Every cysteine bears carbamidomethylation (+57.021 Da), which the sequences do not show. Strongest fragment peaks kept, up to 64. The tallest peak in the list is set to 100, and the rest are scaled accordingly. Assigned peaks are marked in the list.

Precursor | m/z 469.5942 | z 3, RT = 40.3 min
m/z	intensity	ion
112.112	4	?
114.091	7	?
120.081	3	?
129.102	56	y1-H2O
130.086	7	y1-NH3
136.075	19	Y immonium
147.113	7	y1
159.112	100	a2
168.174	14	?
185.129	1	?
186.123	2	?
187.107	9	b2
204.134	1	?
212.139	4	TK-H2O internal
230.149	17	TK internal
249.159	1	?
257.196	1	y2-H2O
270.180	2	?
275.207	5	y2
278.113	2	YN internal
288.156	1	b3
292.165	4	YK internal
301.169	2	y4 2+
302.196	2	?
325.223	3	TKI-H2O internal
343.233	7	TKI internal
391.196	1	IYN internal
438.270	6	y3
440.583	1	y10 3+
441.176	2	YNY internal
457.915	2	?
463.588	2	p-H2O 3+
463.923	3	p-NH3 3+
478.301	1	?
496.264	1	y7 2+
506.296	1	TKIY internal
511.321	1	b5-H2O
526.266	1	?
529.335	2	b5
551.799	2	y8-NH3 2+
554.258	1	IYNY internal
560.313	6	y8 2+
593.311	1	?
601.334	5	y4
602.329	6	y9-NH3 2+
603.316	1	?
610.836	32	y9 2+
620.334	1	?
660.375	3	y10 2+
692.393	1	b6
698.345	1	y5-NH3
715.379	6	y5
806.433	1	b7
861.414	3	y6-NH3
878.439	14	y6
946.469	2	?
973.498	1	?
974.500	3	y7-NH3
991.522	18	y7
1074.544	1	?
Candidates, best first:
* SVTKIYNYYKK (0.99)
Chemical formula: C67H103N15O18
Theoretical neutral mass: 1405.7606 Da
Mass error: +0.2 ppm
Intensity explained: 88%
Bonds covered: 10 of 10
From protein: Transaldolase (TALDO1, P37837)
Protein's organism: Homo sapiens
Neutral mass: 1405.761 Da
Order not fixed by the main ion series: none

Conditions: The sample was prepared from Homo sapiens. Experimental condition: clinical group: acute myeloid leukemia; method: Q Exactive LC-MS/MS. Proteins were subjected to digestion with trypsin. Dissociation method: HCD.